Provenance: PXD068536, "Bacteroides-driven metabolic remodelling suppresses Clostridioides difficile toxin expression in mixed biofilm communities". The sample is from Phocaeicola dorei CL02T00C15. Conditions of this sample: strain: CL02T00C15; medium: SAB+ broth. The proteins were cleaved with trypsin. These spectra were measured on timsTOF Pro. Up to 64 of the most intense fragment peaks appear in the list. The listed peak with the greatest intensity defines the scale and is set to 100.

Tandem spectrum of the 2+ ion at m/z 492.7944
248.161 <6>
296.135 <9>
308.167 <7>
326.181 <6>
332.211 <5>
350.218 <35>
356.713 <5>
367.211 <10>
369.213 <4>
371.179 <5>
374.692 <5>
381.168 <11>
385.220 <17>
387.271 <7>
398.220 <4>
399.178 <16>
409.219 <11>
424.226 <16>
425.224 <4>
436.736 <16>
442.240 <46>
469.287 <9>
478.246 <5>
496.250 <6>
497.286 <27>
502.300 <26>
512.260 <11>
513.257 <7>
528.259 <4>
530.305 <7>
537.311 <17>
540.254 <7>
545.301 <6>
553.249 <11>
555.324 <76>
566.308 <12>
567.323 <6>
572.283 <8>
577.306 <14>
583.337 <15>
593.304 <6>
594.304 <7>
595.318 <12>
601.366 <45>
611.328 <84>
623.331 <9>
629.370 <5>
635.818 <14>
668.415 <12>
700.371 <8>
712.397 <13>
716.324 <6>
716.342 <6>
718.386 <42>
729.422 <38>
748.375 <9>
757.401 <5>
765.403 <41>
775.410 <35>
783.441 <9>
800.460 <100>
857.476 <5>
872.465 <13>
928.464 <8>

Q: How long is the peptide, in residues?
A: Number of residues: 9.

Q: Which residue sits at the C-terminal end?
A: R = arginine.

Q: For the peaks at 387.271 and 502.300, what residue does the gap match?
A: Peak-to-peak difference 115.029; matches aspartate (D), residue mass 115.027.

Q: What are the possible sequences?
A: AIAQVDIVR (99%)

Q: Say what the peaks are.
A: 800.46 y7 | 601.37 y5 | 729.42 y6 | 502.30 y4 | 712.40 y6-NH3 | 783.44 y7-NH3 | 387.27 y3